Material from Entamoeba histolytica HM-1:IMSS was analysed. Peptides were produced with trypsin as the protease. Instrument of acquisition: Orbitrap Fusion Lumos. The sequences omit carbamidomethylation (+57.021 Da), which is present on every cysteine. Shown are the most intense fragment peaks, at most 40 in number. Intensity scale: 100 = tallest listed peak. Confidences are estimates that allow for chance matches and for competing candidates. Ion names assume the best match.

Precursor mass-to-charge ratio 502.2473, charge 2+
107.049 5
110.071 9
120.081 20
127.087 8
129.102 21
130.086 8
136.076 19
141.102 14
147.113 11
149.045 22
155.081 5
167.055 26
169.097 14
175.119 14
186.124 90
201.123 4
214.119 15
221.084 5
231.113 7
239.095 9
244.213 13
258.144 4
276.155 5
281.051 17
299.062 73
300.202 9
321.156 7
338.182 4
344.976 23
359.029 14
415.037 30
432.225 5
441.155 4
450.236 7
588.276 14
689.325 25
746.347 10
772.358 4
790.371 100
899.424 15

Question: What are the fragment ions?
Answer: 136.076 immonium Y, 175.119 y1, 186.124 a2, 201.123 internal VT, 214.119 b2, 321.156 y2-17, 338.182 y2, 588.276 y4, 689.325 y5, 772.358 y6-18, 790.371 y6

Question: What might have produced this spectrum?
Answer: NVTTSYYR
Estimated probability: 99%

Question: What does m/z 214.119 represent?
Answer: The signal at m/z 214.119 corresponds to b2, namely the first 2 residues (NV), charge 1+.

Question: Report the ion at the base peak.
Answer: For m/z 790.371, the assignment is y6: the last 6 residues (TTSYYR), charge 1+.

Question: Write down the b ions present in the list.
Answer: b2.

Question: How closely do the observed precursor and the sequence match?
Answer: By calculation the m/z is 502.2458, which means an error of +3.0 ppm.